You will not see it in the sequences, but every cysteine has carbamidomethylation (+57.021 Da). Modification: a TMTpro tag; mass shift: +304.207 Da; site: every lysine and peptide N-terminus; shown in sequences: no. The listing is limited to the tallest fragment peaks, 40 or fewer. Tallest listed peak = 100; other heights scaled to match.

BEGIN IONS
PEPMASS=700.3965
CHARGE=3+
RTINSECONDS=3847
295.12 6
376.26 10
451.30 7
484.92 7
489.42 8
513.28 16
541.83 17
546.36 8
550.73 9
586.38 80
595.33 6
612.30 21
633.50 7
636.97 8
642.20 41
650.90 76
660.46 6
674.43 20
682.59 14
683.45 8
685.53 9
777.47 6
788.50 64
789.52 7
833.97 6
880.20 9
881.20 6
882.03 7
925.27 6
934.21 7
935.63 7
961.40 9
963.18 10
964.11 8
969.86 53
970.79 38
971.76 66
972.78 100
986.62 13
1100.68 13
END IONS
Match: QICSQLSERLEK
Conf.: strong
Formula: C77[13C]14H157N21[15N]4O28S
Calculated monoisotopic mass: 2098.1702 Da
Backbone bonds with an ion: 3 of 11
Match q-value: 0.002
Taxon: Homo sapiens
Precursor neutral mass: 2098.168 Da
Order taken from the database: C3-E11
Fragment ions: 451.30: y1, 777.47: y10²⁺, 833.97: y11²⁺, 546.36: b2

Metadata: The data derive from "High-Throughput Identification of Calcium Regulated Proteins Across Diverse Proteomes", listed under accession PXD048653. The biological material was derived from Homo sapiens. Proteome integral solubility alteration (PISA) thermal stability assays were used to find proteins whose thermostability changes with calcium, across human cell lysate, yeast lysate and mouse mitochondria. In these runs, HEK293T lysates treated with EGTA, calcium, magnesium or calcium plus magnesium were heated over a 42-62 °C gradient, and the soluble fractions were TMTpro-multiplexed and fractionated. Sample details: strain: HEK293T; material: cell lysate, soluble fraction after heating; treatment: thermal gradient 42-62 °C (PISA); fraction: 3. Enzyme used for proteolysis: trypsin. Note that the data were acquired on Orbitrap Eclipse with CID fragmentation. Fragment masses are of low resolution, good to about 0.5 m/z.